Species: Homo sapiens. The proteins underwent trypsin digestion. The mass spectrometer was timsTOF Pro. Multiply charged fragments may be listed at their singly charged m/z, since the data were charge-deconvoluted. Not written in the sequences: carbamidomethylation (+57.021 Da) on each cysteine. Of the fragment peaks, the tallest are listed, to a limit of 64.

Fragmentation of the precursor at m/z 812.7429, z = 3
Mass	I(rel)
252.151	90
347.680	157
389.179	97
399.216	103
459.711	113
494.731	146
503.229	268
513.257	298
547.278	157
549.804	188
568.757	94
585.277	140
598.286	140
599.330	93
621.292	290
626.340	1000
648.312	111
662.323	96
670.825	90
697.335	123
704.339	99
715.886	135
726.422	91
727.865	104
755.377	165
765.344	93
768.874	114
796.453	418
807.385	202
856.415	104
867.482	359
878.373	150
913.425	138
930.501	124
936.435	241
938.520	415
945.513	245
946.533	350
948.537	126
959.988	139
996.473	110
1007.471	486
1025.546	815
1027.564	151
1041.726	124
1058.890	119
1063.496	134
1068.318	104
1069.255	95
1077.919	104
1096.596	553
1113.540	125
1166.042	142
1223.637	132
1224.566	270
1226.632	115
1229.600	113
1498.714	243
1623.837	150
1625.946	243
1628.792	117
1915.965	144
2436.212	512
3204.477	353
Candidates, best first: {"KN(+0.98)FESLSEAFSVASAAAVLSHNR": "95%"}
Chemical formula: C106H166N30O36; Monoisotopic mass: 2435.2081 Da; Precursor mass error: -0.5 ppm; Explained intensity: 48%; Backbone bonds with an ion: 12 of 22; From protein: Dolichyl-diphosphooligosaccharide--protein glycosyltransferase subunit 2 (RPN2, P04844); Residues: 244-266; Taxon: Homo sapiens; Measured neutral mass: 2435.207 Da
Annotated peaks:
513.257 → y4
626.340 → y5 +L
796.453 → y7 +AV
867.482 → y8 +A
938.520 → y9 +A
1025.546 → y10 +S
1096.596 → y11 +A
807.385 → b7
936.435 → b8 +E
1007.471 → b9 +A
621.292 → b11++ +FS
670.825 → b12++ +V
1498.714 → b14 +AS
856.415 → b17++ +AAA
459.711 → b8-H2O++
697.335 → b13-H2O++
2436.212 → p